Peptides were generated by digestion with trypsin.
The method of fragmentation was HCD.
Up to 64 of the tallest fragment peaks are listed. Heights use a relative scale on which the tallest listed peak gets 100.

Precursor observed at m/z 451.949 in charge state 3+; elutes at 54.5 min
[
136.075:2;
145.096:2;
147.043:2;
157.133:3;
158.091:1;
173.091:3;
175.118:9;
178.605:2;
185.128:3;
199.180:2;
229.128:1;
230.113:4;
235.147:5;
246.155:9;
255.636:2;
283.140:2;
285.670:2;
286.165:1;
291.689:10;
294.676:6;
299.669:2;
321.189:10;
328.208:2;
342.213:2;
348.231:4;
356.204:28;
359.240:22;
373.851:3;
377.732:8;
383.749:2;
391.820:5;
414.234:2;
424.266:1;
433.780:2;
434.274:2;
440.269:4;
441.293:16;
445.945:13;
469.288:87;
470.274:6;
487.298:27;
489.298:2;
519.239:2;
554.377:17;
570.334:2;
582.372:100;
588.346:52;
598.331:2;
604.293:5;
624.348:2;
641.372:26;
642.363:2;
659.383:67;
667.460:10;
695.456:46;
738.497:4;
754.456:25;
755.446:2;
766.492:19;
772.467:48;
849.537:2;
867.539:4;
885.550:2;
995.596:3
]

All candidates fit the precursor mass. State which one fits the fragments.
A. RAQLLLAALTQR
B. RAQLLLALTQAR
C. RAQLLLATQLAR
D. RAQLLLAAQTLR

RAQLLLATQLAR, choice C. Matching the b and y ions to the spectrum gives 16 for A, 17 for B, 22 for C and 16 for D.

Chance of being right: 0.99
Peak identities:
175.12 → y1
246.16 → y2
359.24 → y3
487.30 → y4
588.35 → y5
294.68 → y5²⁺
659.38 → y6
772.47 → y7
885.55 → y8
356.20 → b3
178.61 → b3²⁺
469.29 → b4
235.15 → b4²⁺
582.37 → b5
291.69 → b5²⁺
695.46 → b6
348.23 → b6²⁺
766.49 → b7
383.75 → b7²⁺
867.54 → b8
434.27 → b8²⁺
995.60 → b9
158.09 → y1-NH3
229.13 → y2-NH3
342.21 → y3-NH3
470.27 → y4-NH3
570.33 → y5-H2O
285.67 → y5-H2O²⁺
286.17 → y5-NH3²⁺
641.37 → y6-H2O
321.19 → y6-H2O²⁺
754.46 → y7-H2O
755.45 → y7-NH3
377.73 → y7-H2O²⁺
849.54 → b8-H2O
489.30 → b9-H2O²⁺
328.21 → a3
441.29 → a4
554.38 → a5
667.46 → a6
738.50 → a7
445.95 → precursor-H2O³⁺
145.10 → int(AT-CO)
157.13 → int(LA-CO)
173.09 → int(AT)
185.13 → int(LA)
230.11 → int(TQ)
414.23 → int(LATQ)